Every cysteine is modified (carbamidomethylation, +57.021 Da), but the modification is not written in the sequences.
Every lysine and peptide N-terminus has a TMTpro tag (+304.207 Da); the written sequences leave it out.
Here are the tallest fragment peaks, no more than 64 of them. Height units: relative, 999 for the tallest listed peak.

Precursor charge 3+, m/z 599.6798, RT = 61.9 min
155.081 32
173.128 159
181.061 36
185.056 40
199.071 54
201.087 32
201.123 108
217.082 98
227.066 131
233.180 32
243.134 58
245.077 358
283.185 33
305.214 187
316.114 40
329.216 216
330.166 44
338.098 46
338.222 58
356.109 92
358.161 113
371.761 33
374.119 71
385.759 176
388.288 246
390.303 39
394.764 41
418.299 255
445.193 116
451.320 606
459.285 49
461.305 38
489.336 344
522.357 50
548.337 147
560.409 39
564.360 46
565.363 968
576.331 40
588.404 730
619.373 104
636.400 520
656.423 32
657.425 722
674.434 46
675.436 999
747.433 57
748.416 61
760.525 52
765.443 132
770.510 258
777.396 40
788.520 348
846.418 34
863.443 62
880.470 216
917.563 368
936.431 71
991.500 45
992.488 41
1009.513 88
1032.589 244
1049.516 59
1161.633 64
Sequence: IAVSIEDEANK, probability 99%
PTMs: only the fixed ones; Formula: C66[13C]14H135N15[15N]4O26; Precursor mass error: -0.1 ppm; Explained intensity: 86%; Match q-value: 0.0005
Peaks accounted for:
173.128,int. SI-28
201.087,int. EA
201.123,int. SI
217.082,int. ED-28
227.066,int. ED-18
243.134,int. IE
245.077,int. ED
283.185,y2^2
305.214,whole tag
316.114,int. DEA
330.166,int. SIE
356.109,int. EDE-18
358.161,int. IED
374.119,int. EDE
390.303,a1
418.299,b1
445.193,int. SIED
451.320,y1
489.336,b2
548.337,y2-17
560.409,a3
565.363,y2
588.404,b3
619.373,y3-17
636.400,y3
657.425,b4-18
675.436,b4
747.433,y4-18
748.416,y4-17
760.525,a5
765.443,y4
770.510,b5-18
788.520,b5
863.443,y5-17
880.470,y5
917.563,b6
991.500,y6-18
992.488,y6-17
1009.513,y6
1032.589,b7
1161.633,b8

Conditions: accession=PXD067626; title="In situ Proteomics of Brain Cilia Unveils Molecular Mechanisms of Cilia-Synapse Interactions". In terms of species, the sample is from Mus musculus. Sample details: extract: streptavidin-enriched biotinylated proteins; fraction: fraction 4. The protease used was trypsin. For these spectra the fragmentation method was HCD.